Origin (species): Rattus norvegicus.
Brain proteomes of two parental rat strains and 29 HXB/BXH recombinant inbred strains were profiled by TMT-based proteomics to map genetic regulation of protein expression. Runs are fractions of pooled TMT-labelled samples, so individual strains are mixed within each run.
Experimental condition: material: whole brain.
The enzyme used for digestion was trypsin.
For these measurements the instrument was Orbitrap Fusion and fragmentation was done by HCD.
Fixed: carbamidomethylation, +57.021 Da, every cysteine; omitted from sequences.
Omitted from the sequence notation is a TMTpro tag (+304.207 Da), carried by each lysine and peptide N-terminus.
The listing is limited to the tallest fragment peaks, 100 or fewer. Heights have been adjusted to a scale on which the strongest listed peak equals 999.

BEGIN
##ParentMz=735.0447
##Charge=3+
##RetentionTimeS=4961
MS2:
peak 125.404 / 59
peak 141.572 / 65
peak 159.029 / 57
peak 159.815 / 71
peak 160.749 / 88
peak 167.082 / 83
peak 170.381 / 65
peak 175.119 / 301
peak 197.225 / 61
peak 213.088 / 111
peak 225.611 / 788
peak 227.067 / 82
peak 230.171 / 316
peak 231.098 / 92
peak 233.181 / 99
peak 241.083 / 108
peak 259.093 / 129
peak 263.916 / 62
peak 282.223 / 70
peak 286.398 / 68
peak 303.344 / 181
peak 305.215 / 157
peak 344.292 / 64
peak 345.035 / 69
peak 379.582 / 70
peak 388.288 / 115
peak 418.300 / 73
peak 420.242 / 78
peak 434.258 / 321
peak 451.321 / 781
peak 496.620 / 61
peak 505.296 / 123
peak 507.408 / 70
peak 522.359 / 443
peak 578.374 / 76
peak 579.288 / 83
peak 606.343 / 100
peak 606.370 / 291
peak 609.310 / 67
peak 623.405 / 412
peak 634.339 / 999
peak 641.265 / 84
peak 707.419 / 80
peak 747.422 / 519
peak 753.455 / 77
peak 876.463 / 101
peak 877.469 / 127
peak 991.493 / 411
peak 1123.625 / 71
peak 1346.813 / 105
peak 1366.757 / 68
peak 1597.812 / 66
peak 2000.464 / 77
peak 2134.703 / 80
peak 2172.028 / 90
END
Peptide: EAELEDTTEEETAK, near certain
Formula: C80[13C]14H153N17[15N]4O38
Calculated monoisotopic mass: 2202.1036 Da
Matched intensity: 51%
Cleavages seen: 9 of 13
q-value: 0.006
Source protein: non-specific serine/threonine protein kinase (Srpk2, A0A8I6GM61)
Protein positions: 491-504
Taxon: Rattus norvegicus
Measured neutral mass: 2202.112 Da
Peak labels: 634.34 -> b3, 451.32 -> y1, 747.42 -> b4, 522.36 -> y2, 623.41 -> y3, 991.49 -> b6, 434.26 -> b1, 305.22 -> cleaved tag, 259.09 -> internal-EE, 505.30 -> b2, 213.09 -> internal-TE-H2O, 241.08 -> internal-EE-H2O, 876.46 -> b5, 606.34 -> a3, 231.10 -> internal-TE